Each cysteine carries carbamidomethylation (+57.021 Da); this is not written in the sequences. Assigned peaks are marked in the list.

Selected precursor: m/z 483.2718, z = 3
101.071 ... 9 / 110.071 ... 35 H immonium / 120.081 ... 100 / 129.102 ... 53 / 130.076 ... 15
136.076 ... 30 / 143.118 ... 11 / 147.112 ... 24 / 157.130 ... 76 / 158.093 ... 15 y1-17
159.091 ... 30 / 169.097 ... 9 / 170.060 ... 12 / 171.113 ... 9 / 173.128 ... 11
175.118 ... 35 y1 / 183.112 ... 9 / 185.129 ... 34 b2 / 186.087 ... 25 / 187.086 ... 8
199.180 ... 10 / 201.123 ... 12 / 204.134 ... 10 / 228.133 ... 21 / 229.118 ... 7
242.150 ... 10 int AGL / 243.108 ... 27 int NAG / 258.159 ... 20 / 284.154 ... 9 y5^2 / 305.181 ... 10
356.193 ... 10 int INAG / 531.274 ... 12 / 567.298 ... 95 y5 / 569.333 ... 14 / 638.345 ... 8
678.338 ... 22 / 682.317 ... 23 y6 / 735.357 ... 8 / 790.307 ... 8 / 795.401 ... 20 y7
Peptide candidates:
- ALINAGLIDPASHR (confidence 90%)
Modified residues: none
Elemental formula: C63H106N20O19
Bond coverage: 5 of 13
Observed mass: 1446.794 Da
Order taken from the database: A1-L2, I3-L7, P10-H13

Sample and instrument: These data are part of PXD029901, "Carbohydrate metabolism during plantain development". Species: Musa AAB Group. Sample details: material: fruit pulp; extract: phenol extraction, ammonium acetate precipitation, tryptic digest. Digestion enzyme: trypsin. The instrument in this experiment was Q Exactive.